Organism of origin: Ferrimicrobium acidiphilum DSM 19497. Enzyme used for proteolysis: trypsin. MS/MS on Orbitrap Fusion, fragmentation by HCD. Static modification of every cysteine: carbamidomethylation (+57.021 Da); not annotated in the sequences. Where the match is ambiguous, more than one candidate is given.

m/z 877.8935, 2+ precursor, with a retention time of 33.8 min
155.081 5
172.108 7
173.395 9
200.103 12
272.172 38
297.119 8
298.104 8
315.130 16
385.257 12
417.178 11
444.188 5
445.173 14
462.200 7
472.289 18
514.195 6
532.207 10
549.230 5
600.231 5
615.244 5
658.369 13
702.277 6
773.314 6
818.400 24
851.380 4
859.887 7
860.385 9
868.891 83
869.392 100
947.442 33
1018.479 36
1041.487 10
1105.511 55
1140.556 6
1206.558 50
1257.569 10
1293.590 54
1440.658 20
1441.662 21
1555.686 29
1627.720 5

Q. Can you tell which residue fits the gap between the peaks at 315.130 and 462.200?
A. Gap: 147.070 | Match: phenylalanine (F) | Residue mass: 147.068

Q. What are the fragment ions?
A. [(272.172, "y2 +PR"), (385.257, "y3 +L"), (472.289, "y4 +S"), (658.369, "y5 +W"), (818.400, "y6 +C"), (947.442, "y7 +E"), (1018.479, "y8 +A"), (1105.511, "y9 +S"), (1206.558, "y10 +T"), (1293.590, "y11 +S"), (1440.658, "y12 +F"), (1555.686, "y13 +D"), (200.103, "b2 +QA"), (315.130, "b3 +D"), (462.200, "b4 +F"), (549.230, "b5 +S"), (297.119, "b3-H2O"), (298.104, "b3-NH3"), (444.188, "b4-H2O"), (445.173, "b4-NH3"), (532.207, "b5-NH3"), (172.108, "a2"), (868.891, "precursor-H2O^2"), (869.392, "precursor-H2O^2+i"), (1441.662, "y12+i")]

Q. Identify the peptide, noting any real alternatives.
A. QADFSTSAECWSLPR 0.99

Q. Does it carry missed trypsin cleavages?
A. Missed sites: 0.

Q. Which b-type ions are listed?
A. b2, b3, b4 and b5.

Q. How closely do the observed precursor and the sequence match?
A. The m/z calculates to 877.8938, so the error is -0.3 ppm.